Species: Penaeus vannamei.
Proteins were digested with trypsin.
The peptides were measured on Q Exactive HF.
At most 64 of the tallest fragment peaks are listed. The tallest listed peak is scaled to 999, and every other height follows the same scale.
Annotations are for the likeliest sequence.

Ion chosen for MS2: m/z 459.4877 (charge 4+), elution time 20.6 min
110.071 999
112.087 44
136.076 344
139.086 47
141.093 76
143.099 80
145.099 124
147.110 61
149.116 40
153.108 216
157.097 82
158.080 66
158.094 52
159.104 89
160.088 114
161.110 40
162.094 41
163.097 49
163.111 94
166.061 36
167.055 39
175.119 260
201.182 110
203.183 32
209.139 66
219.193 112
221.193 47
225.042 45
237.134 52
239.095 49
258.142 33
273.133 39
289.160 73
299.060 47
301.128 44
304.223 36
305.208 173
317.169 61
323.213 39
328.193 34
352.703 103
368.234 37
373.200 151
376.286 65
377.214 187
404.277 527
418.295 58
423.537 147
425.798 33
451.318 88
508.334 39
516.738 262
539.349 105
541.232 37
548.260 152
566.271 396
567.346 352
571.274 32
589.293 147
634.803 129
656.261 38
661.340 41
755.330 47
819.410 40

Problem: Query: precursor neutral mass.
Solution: By the relation M = (m/z − 1.00728) × 4, M is 1833.922 Da.

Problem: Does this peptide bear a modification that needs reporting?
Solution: Yes, it is modified: an iTRAQ 8-plex tag on the N-terminus.

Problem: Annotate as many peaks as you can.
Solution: 110.071: H immonium, 404.277: b1+, 566.271: y10++, 567.346: b2+, 136.076: Y immonium, 516.738: y9++, 175.119: y1+, 377.214: y3+, 373.200: y6++, 589.293: y5+, 423.537: y11+++, 634.803: y11++, 539.349: a2+, 352.703: b3++, 209.139: int(HV-CO), 376.286: a1+, 158.094: y1-NH3+, 237.134: int(HV), 112.087: R-NH3 immonium, 301.128: int(YH), 273.133: int(YH-CO)

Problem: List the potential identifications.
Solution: (itraq8)-VYHVDGDRPDTTR, near certain